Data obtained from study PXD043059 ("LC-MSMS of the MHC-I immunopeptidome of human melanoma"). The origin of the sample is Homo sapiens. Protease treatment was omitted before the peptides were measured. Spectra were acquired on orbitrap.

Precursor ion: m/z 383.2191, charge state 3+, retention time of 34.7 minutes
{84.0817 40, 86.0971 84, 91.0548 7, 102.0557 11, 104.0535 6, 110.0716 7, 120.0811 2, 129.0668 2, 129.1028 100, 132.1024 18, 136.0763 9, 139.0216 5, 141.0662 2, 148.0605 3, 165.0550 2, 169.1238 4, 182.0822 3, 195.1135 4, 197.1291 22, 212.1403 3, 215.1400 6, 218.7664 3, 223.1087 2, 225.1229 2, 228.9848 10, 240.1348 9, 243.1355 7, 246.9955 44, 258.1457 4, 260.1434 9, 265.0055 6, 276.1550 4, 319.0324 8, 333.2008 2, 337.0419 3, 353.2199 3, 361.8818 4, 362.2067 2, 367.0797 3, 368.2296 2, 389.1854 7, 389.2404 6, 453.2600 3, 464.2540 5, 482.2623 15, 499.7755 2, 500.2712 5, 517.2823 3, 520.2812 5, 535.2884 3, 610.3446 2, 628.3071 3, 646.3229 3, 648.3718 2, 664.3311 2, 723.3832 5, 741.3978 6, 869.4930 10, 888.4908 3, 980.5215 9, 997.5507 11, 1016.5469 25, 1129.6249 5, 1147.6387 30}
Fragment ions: 132.1024 -> y1, 389.2404 -> y3, 520.2812 -> y4, 648.3718 -> y5, 453.2600 -> y7²⁺, 243.1355 -> b2, 500.2712 -> b4, 1016.5469 -> b8, 888.4908 -> y7-NH3, 225.1229 -> b2-H2O, 353.2199 -> b3-H2O, 482.2623 -> b4-H2O, 741.3978 -> b6-H2O, 869.4930 -> b7-H2O, 499.7755 -> b8-H2O²⁺, 102.0557 -> a1, 215.1400 -> a2, 1147.6387 -> precursor, 389.1854 -> EKM internal, 517.2823 -> KEKM internal, 84.0817 -> Imm-K-NH3, 86.0971 -> Imm-L/I, 104.0535 -> Imm-M
Top candidate: ELKEKMKEL 99%
Molecular formula: C50H90N12O16S
Matched intensity: 47%
Protein match: Centromere-associated protein E (CENPE, Q02224)
Species: Homo sapiens
Neutral mass: 1146.635 Da
Order not shown by the fragments: E1-L2, K3-E4, K7-E8